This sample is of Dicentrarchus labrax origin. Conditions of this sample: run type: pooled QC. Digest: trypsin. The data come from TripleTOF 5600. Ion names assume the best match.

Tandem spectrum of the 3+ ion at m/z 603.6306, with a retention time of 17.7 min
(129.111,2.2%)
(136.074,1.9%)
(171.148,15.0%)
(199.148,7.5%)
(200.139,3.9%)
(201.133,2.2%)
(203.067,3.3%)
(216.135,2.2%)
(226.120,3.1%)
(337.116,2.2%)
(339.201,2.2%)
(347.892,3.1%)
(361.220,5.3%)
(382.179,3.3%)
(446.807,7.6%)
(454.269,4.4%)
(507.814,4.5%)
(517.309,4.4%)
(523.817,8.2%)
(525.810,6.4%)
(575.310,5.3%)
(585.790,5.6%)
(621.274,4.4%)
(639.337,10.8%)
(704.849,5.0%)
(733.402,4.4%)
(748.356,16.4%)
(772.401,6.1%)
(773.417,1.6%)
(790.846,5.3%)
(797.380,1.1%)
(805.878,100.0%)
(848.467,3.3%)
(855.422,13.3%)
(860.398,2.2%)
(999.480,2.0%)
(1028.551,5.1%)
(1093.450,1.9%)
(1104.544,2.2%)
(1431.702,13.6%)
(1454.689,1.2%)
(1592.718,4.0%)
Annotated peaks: a2 (171.148) | b2 (199.148) | int(DS) (203.067) | y10++ (575.310) | y11++ (639.337) | y12++ (704.849) | y6 (733.402) | y13++ (748.356) | y14-NH3++ (797.380) | y14++ (805.878) | y15++ (855.422) | y14-H2O (1592.718)
Best candidate: VVDSMQSTLDSEVRSR - 90%
Modified residues: none | Formula: C72H125N23O29S | Error: -1.9 ppm | Intensity explained: 60% | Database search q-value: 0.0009 | Order not fixed by the main ion series: S7-D10, S11-R16